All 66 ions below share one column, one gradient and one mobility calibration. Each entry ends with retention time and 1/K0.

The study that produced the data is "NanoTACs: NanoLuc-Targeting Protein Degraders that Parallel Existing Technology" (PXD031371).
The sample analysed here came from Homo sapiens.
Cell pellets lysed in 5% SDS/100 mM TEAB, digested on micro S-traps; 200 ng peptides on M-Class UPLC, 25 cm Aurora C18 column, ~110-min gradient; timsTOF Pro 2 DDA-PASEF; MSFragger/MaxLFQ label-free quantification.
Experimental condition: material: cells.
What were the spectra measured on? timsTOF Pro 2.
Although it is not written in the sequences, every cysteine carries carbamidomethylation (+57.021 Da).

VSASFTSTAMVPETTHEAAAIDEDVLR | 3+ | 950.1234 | 94.1 min | 1.022
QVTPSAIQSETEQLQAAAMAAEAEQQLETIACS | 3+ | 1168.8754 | 114.9 min | 1.272
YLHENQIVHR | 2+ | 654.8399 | 43.8 min | 0.961
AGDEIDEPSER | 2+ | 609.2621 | 38.5 min | 0.849
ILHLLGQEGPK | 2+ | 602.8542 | 55.5 min | 0.926
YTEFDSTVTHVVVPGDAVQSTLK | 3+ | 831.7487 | 88.8 min | 0.965
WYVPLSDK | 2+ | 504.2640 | 72.4 min | 0.822
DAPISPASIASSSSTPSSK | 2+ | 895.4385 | 64.1 min | 1.058
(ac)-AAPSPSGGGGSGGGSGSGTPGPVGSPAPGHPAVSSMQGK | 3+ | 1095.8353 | 61.9 min | 1.033
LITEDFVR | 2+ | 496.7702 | 67.3 min | 0.842
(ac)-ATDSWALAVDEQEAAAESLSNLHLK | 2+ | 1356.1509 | 111.0 min | 1.415
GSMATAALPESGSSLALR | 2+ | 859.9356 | 77.7 min | 1.075
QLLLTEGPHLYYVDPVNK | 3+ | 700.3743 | 91.2 min | 0.903
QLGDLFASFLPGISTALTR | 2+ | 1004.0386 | 116.9 min | 1.161
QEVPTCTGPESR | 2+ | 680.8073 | 38.5 min | 0.914
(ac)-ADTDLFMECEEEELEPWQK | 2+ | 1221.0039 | 109.9 min | 1.279
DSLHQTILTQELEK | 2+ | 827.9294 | 70.2 min | 1.047
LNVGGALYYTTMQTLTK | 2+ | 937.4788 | 100.4 min | 1.222
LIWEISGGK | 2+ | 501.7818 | 73.4 min | 0.812
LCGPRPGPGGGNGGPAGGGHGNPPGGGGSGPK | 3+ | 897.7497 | 81.2 min | 0.960
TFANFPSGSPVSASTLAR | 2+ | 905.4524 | 84.6 min | 1.104
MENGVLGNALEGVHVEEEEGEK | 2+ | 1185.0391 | 82.9 min | 1.240
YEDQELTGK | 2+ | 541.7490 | 38.2 min | 0.854
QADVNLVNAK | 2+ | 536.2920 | 42.6 min | 0.875
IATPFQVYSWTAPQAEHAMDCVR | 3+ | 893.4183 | 98.3 min | 1.059
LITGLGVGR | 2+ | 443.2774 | 57.4 min | 0.768
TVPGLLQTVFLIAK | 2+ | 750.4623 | 111.7 min | 1.051
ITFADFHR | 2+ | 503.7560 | 58.8 min | 0.834
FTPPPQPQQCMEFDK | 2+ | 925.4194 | 69.2 min | 1.069
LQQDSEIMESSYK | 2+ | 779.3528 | 54.6 min | 1.005
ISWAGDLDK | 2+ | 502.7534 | 62.8 min | 0.820
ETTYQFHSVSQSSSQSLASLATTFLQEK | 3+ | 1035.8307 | 103.4 min | 1.225
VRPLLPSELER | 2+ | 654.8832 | 62.1 min | 0.957
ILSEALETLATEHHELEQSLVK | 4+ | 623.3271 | 97.1 min | 0.889
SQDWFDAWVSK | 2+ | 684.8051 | 97.4 min | 0.928
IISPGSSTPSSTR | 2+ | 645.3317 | 39.5 min | 0.935
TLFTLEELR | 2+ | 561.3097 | 89.6 min | 0.892
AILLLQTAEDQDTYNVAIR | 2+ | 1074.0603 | 97.5 min | 1.203
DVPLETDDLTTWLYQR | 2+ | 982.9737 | 107.1 min | 1.127
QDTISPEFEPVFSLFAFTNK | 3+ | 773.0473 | 87.3 min | 0.921
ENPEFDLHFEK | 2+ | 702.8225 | 68.6 min | 0.963
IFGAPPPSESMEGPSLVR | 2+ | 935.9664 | 85.7 min | 1.102
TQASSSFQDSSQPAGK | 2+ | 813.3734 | 35.7 min | 1.010
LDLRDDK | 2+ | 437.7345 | 33.0 min | 0.774
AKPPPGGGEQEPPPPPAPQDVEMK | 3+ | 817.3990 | 56.5 min | 0.945
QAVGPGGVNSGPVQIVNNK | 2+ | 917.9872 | 63.2 min | 1.089
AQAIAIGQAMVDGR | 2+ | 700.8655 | 70.4 min | 0.971
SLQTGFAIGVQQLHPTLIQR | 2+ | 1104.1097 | 92.0 min | 1.342
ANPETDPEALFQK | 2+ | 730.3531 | 73.4 min | 0.978
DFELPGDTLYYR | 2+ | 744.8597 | 94.8 min | 0.994
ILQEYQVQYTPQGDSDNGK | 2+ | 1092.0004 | 66.3 min | 1.164
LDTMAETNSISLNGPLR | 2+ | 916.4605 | 84.6 min | 1.099
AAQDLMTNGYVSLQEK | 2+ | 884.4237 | 76.9 min | 1.071
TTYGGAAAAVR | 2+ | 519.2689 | 38.3 min | 0.850
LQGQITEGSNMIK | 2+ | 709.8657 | 55.6 min | 0.971
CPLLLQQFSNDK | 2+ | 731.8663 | 81.2 min | 0.999
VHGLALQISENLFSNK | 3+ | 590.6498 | 91.0 min | 0.823
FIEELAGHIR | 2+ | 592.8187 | 72.8 min | 0.919
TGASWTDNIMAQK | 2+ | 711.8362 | 68.3 min | 0.959
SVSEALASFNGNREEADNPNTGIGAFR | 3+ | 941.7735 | 85.4 min | 1.078
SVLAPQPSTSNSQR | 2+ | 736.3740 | 39.8 min | 0.969
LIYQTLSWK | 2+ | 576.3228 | 80.2 min | 0.873
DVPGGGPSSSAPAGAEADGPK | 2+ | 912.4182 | 47.3 min | 1.063
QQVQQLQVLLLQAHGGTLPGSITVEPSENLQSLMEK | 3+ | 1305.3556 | 107.5 min | 1.239
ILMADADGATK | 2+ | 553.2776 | 46.9 min | 0.860
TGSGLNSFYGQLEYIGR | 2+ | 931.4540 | 95.8 min | 1.104